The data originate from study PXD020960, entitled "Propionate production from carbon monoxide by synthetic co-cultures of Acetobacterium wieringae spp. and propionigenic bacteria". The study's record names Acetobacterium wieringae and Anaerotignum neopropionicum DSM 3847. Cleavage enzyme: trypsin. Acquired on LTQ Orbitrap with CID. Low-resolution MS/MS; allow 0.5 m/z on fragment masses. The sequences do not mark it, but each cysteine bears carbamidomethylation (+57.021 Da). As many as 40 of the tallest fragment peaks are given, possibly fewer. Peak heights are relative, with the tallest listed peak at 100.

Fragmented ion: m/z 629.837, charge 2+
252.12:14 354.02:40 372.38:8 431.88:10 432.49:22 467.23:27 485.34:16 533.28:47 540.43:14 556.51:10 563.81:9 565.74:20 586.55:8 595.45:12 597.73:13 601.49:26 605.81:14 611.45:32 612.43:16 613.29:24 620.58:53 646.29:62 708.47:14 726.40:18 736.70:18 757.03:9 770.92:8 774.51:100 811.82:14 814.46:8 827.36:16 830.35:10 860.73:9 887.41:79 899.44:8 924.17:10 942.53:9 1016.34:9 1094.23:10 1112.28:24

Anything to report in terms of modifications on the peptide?
The answer is no.

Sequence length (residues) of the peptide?
Its length is 13 residues.

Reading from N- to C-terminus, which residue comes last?
Lysine [K].

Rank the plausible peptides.
GAGGEIQLTDGLK (confidence 0.99)

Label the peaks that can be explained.
354.02 b5-H2O | 372.38 b5 | 467.23 b6-H2O | 485.34 b6 | 533.28 y5 | 565.74 y11++ | 601.49 y12++ | 613.29 b7 | 620.58 precursor-H2O++ | 646.29 y6 | 708.47 b8-H2O | 726.40 b8 | 774.51 y7 | 827.36 b9 | 887.41 y8 | 942.53 b10 | 1016.34 y9

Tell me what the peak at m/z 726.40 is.
m/z 726.40: b8, the first 8 residues (GAGGEIQL), charge 1+.